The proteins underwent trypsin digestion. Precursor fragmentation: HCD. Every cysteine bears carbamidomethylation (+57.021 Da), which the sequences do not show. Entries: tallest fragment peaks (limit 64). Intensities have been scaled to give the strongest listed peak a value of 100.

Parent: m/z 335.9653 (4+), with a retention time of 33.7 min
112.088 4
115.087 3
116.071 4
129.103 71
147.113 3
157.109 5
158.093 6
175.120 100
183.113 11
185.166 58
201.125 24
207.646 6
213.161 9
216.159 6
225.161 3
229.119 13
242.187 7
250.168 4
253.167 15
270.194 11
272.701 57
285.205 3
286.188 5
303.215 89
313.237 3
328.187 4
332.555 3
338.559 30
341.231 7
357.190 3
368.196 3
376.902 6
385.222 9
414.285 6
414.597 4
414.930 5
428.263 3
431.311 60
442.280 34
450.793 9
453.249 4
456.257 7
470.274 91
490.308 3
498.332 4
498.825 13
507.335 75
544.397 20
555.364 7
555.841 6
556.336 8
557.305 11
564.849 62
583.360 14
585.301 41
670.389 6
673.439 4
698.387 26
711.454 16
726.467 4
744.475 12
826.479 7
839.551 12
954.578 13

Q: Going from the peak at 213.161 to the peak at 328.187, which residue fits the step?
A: It works out to 115.026, which fits aspartate (D) (residue mass 115.027).

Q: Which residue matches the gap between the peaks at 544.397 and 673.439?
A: With a residue mass of 129.043, glutamate (E) matches the gap of 129.042.

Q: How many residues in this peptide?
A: It contains 11 residues.

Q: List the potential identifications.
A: VIDLRAELKKR 0.99

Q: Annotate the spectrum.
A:
175.120  y1
470.274  int(LRAE)
303.215  y2
507.335  y8(2+)
564.849  y9(2+)
431.311  y3
185.166  a2
272.701  y4(2+)
442.280  y7-NH3(2+)
338.559  y8(3+)
201.125  int(ID-CO)
544.397  y4
498.825  y8-NH3(2+)
229.119  int(ID)
744.475  y6
270.194  int(LR)
213.161  b2
385.222  int(DLR)
450.793  y7(2+)
556.336  y9-NH3(2+)
341.231  int(LRA)
242.187  int(LK)
456.257  int(DLRA)
207.646  y3-NH3(2+)
414.285  y3-NH3
376.902  y9(3+)
555.841  y9-H2O(2+)
216.159  y3(2+)
158.093  y1-NH3
286.188  y2-NH3
414.930  y10(3+) 13C
157.109  y1-H2O
498.332  y8-H2O(2+)
673.439  y5
414.597  y10(3+)
328.187  b3
112.088  Imm-R-NH3
726.467  y6-H2O
285.205  y2-H2O
357.190  int(RAE)

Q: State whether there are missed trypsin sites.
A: 3, namely after R5, K9 and K10.

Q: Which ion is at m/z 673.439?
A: The peak at m/z 673.439 is y5: the last 5 residues (ELKKR), charge 1+.

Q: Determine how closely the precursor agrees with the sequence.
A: The m/z calculates to 335.9648, so the error is +1.6 ppm.